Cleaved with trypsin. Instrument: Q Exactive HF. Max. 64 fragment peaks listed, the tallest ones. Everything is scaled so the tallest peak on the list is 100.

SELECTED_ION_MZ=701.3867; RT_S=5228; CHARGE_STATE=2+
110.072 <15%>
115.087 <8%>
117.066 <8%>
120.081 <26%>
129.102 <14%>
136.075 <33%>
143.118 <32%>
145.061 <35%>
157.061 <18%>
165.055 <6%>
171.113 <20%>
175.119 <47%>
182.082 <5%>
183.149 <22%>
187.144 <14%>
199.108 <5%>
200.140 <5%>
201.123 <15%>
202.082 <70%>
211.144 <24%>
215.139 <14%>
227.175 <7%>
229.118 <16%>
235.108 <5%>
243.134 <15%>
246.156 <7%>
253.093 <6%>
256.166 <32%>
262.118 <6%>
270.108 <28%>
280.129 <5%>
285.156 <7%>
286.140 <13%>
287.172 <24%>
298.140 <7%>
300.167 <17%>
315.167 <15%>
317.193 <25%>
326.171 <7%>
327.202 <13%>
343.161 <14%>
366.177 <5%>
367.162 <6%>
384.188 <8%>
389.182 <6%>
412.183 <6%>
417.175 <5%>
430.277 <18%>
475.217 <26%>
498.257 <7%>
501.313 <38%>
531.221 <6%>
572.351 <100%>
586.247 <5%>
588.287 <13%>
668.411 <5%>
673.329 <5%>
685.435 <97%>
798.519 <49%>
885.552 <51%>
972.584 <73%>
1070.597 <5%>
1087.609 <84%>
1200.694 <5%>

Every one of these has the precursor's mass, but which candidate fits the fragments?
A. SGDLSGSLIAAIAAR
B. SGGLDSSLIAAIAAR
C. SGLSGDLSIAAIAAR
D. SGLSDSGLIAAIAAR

Candidate B: SGGLDSSLIAAIAAR.

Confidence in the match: confident
Fragment assignments: a2 at 117.066 | int(GL-CO) at 143.118 | b2 at 145.061 | int(GL) at 171.113 | y1 at 175.119 | int(SL) at 201.123 | b3 at 202.082 | int(LI) at 227.175 | int(LD) at 229.118 | y2 at 246.156 | int(IAA) at 256.166 | int(GLD) at 286.140 | a4 at 287.172 | y3-NH3 at 300.167 | b4 at 315.167 | y3 at 317.193 | int(AAIA) at 327.202 | int(GGLD) at 343.161 | b5-H2O at 412.183 | y4 at 430.277 | y5 at 501.313 | y6 at 572.351 | b7-H2O at 586.247 | y7-NH3 at 668.411 | y7 at 685.435 | y8 at 798.519 | y9 at 885.552 | y10 at 972.584 | y11 at 1087.609 | y12 at 1200.694